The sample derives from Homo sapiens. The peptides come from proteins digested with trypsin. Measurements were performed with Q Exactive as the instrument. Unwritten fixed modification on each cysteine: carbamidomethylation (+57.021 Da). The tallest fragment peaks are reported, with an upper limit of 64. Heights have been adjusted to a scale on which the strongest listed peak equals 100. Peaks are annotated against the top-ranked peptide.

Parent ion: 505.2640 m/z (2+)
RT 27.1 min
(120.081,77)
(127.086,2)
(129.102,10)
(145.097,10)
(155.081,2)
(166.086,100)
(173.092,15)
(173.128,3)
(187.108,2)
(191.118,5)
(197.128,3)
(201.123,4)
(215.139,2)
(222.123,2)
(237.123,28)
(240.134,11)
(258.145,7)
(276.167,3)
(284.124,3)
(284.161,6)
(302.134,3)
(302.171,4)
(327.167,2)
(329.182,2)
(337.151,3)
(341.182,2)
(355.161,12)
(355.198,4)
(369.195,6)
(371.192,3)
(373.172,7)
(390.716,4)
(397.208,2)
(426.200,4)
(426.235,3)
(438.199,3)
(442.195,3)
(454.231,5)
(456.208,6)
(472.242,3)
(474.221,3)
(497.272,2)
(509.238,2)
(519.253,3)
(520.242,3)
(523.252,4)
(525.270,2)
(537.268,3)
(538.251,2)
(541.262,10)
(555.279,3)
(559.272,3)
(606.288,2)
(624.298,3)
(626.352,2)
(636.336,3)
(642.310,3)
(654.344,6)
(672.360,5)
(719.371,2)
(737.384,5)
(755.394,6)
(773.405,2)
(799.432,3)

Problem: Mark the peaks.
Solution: imm. F at 120.081, TA-CO internal at 145.097, TA-H2O internal at 155.081, y1 at 166.086, TA internal at 173.092, SL-CO internal at 173.128, VS internal at 187.108, LT-H2O internal at 197.128, SL internal at 201.123, LT internal at 215.139, y2 at 237.123, b2-H2O at 240.134, b2 at 258.145, DVS-H2O internal at 284.124, SLT-H2O internal at 284.161, DVS internal at 302.134, SLT internal at 302.171, b3-H2O at 355.161, b3 at 373.172, b4-H2O at 454.231, b4 at 472.242, b5-H2O at 541.262, b5 at 559.272, b6-H2O at 654.344, b6 at 672.360, b7-H2O at 755.394, b7 at 773.405

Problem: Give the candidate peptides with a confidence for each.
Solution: EKDVSLTAF
Conf.: 99%

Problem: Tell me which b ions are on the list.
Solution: b2, b3, b4, b5, b6 and b7.